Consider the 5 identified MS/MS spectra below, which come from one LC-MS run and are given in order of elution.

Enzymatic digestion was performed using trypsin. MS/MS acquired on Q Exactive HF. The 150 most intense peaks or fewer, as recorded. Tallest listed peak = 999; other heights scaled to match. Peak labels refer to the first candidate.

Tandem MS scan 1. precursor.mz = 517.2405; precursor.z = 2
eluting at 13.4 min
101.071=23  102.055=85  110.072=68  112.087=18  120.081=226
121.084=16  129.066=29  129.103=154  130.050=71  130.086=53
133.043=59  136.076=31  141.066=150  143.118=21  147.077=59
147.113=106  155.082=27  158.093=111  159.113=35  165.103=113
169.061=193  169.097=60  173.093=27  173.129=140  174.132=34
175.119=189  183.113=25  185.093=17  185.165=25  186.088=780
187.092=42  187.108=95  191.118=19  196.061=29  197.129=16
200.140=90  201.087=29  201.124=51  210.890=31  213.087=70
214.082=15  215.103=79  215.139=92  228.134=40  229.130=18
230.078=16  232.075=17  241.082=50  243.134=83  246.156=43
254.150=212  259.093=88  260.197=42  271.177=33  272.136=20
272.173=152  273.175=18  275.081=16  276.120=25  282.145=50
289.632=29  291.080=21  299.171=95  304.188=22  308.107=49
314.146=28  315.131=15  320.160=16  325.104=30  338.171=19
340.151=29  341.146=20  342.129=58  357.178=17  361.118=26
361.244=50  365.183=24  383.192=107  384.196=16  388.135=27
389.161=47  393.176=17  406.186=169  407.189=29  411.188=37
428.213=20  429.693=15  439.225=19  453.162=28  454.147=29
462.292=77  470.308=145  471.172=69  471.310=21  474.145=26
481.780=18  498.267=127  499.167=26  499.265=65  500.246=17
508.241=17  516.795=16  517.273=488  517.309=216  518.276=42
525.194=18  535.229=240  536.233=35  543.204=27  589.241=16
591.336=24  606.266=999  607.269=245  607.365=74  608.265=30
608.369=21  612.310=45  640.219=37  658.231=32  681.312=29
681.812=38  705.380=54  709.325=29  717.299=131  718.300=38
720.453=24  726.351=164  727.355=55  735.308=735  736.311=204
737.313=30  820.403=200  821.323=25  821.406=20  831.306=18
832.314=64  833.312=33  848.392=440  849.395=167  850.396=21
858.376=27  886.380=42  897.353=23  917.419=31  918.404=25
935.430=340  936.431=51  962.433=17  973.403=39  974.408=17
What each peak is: 175.119 (y_1); 246.156 (y_2); 406.186 (y_3); 535.229 (y_4); 606.266 (y_5); 735.308 (y_6); 848.392 (y_7); 962.433 (y_8); 186.088 (b_2); 299.171 (b_3); 428.213 (b_4); 229.130 (y_2-NH3); 389.161 (y_3-NH3); 589.241 (y_5-NH3); 717.299 (y_6-H2O); 169.061 (b_2-NH3); 282.145 (b_3-NH3); 411.188 (b_4-NH3); 158.093 (a_2); 271.177 (a_3); 173.093 (int(EA-CO)); 200.140 (int(NL-CO)); 201.087 (int(EA)); 215.139 (int(LE-CO)); 228.134 (int(NL)); 232.075 (int(C[Carbamidomethyl]A)); 243.134 (int(LE)); 357.178 (int(NLE)); 361.118 (int(AEC[Carbamidomethyl])); 102.055 (Imm-E); 112.087 (Imm-R-NH3); 133.043 (Imm-C(cam)); 187.092 (b_2 13C); 407.189 (y_3 13C); 536.233 (y_4 13C); 607.269 (y_5 13C); 718.300 (y_6-H2O 13C); 736.311 (y_6 13C); 737.313 (y_6 13C2); 849.395 (y_7 13C); 850.396 (y_7 13C2)
Best match: ANLEAEC[Carbamidomethyl]AR
Assignment confidence: 0.99

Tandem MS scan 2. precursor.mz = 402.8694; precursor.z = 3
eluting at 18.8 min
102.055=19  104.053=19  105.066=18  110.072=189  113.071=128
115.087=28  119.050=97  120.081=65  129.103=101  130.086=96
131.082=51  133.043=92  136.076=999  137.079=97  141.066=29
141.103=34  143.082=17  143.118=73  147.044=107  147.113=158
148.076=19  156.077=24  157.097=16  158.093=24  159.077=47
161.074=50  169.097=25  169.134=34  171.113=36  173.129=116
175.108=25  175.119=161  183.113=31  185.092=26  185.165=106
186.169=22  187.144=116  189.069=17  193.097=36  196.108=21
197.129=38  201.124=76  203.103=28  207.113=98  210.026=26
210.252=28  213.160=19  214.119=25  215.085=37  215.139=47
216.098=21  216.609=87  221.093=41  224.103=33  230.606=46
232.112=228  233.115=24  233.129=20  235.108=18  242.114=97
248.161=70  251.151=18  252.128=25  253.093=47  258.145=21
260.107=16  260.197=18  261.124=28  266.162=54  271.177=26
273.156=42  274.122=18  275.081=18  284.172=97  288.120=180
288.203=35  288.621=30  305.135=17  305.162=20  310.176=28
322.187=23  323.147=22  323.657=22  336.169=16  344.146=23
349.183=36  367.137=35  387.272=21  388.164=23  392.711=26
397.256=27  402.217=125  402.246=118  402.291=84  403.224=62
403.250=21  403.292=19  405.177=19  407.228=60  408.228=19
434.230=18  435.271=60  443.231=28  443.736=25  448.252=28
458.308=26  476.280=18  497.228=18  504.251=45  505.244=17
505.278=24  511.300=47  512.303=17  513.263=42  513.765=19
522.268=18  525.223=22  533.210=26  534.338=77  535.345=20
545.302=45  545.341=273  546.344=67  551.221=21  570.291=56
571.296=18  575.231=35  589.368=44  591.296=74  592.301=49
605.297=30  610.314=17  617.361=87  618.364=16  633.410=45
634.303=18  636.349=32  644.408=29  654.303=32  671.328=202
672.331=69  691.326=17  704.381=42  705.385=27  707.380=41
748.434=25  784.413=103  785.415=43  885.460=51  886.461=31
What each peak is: 147.113 (y_1); 284.172 (y_2); 397.256 (y_3); 511.300 (y_4); 671.328 (y_5); 336.169 (y_5++); 784.413 (y_6); 392.711 (y_6++); 885.460 (y_7); 443.231 (y_7++); 522.268 (y_9++); 221.093 (b_2); 129.103 (y_1-H2O); 130.086 (y_1-NH3); 266.162 (y_2-H2O); 654.303 (y_5-NH3); 434.230 (y_7-H2O++); 513.263 (y_9-H2O++); 405.177 (b_4-H2O); 193.097 (a_2); 388.164 (int(LC[Carbamidomethyl]N)); 525.223 (int(C[Carbamidomethyl]NLH)); 110.072 (Imm-H); 133.043 (Imm-C(cam)); 136.076 (Imm-Y); 137.079 (Imm-Y 13C); 443.736 (y_7++ 13C); 512.303 (y_4 13C); 513.765 (y_9-H2O++ 13C); 672.331 (y_5 13C); 785.415 (y_6 13C); 886.461 (y_7 13C)
Best match: YGTTLC[Carbamidomethyl]NLHK
Assignment confidence: 0.99

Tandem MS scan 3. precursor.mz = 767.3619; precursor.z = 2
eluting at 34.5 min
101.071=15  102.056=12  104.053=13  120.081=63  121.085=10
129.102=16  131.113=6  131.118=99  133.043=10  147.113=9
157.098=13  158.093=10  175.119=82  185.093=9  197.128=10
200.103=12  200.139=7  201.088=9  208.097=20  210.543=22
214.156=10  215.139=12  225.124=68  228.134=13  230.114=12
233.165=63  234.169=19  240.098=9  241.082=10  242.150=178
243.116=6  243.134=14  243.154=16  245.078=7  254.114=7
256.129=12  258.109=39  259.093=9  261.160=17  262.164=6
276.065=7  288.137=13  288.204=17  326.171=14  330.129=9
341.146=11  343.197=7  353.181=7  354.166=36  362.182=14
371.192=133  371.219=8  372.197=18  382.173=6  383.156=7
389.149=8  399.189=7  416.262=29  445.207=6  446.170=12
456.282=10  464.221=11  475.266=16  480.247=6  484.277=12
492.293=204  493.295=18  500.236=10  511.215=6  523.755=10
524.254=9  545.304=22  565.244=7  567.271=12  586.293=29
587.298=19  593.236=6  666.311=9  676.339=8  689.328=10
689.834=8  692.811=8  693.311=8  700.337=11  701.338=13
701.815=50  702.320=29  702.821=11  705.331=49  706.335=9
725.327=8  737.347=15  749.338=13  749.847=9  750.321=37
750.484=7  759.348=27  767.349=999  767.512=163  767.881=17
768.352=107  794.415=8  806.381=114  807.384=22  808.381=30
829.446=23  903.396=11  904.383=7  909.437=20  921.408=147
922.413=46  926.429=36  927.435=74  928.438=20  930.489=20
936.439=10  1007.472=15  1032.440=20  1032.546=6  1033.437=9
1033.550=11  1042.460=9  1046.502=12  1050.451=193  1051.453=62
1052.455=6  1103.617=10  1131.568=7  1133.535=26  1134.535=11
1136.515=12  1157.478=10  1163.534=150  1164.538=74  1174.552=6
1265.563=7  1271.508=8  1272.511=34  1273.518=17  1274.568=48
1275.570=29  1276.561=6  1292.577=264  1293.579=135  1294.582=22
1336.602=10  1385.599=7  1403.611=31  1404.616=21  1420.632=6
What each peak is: 175.119 (y_1); 288.204 (y_2); 416.262 (y_3); 545.304 (y_4); 705.331 (y_5); 806.381 (y_6); 921.408 (y_7); 1050.451 (y_8); 1163.534 (y_9); 1292.577 (y_10); 1420.632 (y_11); 242.150 (b_2); 371.192 (b_3); 484.277 (b_4); 158.093 (y_1-NH3); 903.396 (y_7-H2O); 904.383 (y_7-NH3); 1032.440 (y_8-H2O); 1274.568 (y_10-H2O); 1403.611 (y_11-NH3); 701.815 (y_11-H2O++); 225.124 (b_2-NH3); 353.181 (b_3-H2O); 354.166 (b_3-NH3); 214.156 (a_2); 343.197 (a_3); 456.282 (a_4); 215.139 (int(EL-CO)); 230.114 (int(QE-CO)); 240.098 (int(QE-H2O)); 243.134 (int(EL)); 245.078 (int(ED)); 258.109 (int(QE)); 500.236 (int(QELE)); 101.071 (Imm-Q); 102.056 (Imm-E); 133.043 (Imm-C(cam)); 243.154 (b_2 13C); 372.197 (b_3 13C); 702.320 (y_11-H2O++ 13C); 702.821 (y_11-H2O++ 13C2); 706.335 (y_5 13C); 807.384 (y_6 13C); 922.413 (y_7 13C); 1033.437 (y_8-H2O 13C); 1051.453 (y_8 13C); 1052.455 (y_8 13C2); 1164.538 (y_9 13C); 1275.570 (y_10-H2O 13C); 1293.579 (y_10 13C); 1294.582 (y_10 13C2); 1404.616 (y_11-NH3 13C)
Best match: IQELEDTC[Carbamidomethyl]EQLR
Assignment confidence: 0.99

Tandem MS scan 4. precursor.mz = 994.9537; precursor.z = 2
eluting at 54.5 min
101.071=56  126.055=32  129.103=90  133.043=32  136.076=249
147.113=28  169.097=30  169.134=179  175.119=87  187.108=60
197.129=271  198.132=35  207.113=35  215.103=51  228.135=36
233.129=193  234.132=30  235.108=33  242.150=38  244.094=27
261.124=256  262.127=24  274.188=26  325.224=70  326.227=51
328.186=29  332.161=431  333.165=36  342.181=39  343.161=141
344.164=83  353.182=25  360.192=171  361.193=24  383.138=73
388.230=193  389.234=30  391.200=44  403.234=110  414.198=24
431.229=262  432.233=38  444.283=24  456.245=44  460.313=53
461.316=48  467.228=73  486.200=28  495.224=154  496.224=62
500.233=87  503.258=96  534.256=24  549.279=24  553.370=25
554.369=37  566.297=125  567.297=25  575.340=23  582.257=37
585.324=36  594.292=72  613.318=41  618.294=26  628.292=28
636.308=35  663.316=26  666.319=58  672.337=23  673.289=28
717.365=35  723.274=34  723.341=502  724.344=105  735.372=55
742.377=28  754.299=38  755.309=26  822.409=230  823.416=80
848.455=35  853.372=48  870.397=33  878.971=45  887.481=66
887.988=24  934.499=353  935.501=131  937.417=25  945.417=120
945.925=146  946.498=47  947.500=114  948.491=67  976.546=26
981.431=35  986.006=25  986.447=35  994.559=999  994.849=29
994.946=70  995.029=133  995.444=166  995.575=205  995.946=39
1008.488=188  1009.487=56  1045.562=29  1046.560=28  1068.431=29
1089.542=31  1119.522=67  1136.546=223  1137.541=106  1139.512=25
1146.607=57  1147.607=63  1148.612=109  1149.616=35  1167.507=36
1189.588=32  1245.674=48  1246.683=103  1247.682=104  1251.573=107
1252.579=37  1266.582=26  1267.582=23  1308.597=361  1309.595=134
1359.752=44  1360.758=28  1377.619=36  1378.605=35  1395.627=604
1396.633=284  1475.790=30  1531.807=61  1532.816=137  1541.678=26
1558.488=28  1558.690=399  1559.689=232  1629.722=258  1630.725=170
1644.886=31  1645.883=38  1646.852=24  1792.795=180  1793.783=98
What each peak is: 175.119 (y_1); 274.188 (y_2); 388.230 (y_3); 503.258 (y_4); 666.319 (y_5); 723.341 (y_6); 822.409 (y_7); 1008.488 (y_8); 1136.546 (y_9); 1251.573 (y_10); 1308.597 (y_11); 1395.627 (y_12); 1558.690 (y_13); 1629.722 (y_14); 1792.795 (y_15); 945.417 (y_16++); 197.129 (b_2); 360.192 (b_3); 431.229 (b_4); 594.292 (b_5); 853.372 (b_8); 981.431 (b_9); 1167.507 (b_10); 1266.582 (b_11); 1119.522 (y_9-NH3); 1377.619 (y_12-H2O); 1378.605 (y_12-NH3); 342.181 (b_3-H2O); 663.316 (b_6-H2O); 169.134 (a_2); 403.234 (a_4); 566.297 (a_5); 1139.512 (a_10); 986.447 (precursor-NH3++); 207.113 (int(YA-CO)); 233.129 (int(PY-CO)); 235.108 (int(YA)); 244.094 (int(DQ)); 261.124 (int(PY)); 332.161 (int(PYA)); 495.224 (int(PYAY)); 582.257 (int(PYAYS)); 101.071 (Imm-Q); 136.076 (Imm-Y); 198.132 (b_2 13C); 234.132 (int(PY-CO) 13C); 262.127 (int(PY) 13C); 333.165 (int(PYA) 13C); 361.193 (b_3 13C); 389.234 (y_3 13C); 432.233 (b_4 13C); 496.224 (int(PYAY) 13C); 567.297 (a_5 13C); 724.344 (y_6 13C); 823.416 (y_7 13C); 945.925 (y_16++ 13C); 1009.487 (y_8 13C); 1137.541 (y_9 13C); 1252.579 (y_10 13C); 1267.582 (b_11 13C); 1309.595 (y_11 13C); 1396.633 (y_12 13C); 1559.689 (y_13 13C); 1630.725 (y_14 13C); 1793.783 (y_15 13C)
Best match: VPYAYSGDQWVGYDNVR
Assignment confidence: 0.90

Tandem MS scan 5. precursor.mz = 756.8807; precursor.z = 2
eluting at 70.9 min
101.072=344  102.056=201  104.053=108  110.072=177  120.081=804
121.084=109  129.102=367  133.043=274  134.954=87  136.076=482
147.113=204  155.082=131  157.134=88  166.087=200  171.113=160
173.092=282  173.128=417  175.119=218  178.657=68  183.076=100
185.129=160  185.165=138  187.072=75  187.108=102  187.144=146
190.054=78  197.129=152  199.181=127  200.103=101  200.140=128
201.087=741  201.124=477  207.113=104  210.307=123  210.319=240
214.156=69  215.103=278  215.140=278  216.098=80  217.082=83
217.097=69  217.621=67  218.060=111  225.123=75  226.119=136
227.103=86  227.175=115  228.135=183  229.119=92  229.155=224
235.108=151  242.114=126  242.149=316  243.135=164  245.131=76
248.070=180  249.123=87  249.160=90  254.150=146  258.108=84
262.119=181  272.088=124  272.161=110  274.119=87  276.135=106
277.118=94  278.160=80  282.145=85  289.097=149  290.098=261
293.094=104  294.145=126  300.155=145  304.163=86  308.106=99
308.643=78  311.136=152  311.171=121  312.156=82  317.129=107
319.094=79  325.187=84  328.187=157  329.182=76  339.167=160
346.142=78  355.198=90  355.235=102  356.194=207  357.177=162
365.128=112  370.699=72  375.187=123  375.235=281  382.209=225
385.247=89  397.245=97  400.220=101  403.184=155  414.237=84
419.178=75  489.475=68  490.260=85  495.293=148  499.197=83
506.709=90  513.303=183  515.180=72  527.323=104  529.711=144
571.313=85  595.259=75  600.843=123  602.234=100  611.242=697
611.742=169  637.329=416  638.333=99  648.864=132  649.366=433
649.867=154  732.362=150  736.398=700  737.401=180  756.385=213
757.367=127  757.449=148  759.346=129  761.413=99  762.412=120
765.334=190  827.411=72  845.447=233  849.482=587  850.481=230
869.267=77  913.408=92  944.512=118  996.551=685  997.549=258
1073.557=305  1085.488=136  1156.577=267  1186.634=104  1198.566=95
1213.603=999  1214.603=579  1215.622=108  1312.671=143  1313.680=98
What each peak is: 175.119 (y_1); 375.235 (y_3); 490.260 (y_4); 637.329 (y_5); 736.398 (y_6); 849.482 (y_7); 996.551 (y_8); 1156.577 (y_9); 1213.603 (y_10); 1312.671 (y_11); 201.087 (b_2); 300.155 (b_3); 357.177 (b_4); 183.076 (b_2-H2O); 282.145 (b_3-H2O); 339.167 (b_4-H2O); 499.197 (b_5-H2O); 759.346 (b_7-H2O); 102.056 (a_1); 173.092 (a_2); 272.161 (a_3); 329.182 (a_4); 228.135 (int(AVG)); 317.129 (int(VGC[Carbamidomethyl])); 365.128 (int(GC[Carbamidomethyl]F)); 120.081 (Imm-F); 133.043 (Imm-C(cam)); 121.084 (Imm-F 13C); 638.333 (y_5 13C); 737.401 (y_6 13C); 850.481 (y_7 13C); 997.549 (y_8 13C); 1214.603 (y_10 13C); 1313.680 (y_11 13C)
Best match: EAVGC[Carbamidomethyl]FIVFDVTR
Assignment confidence: 0.99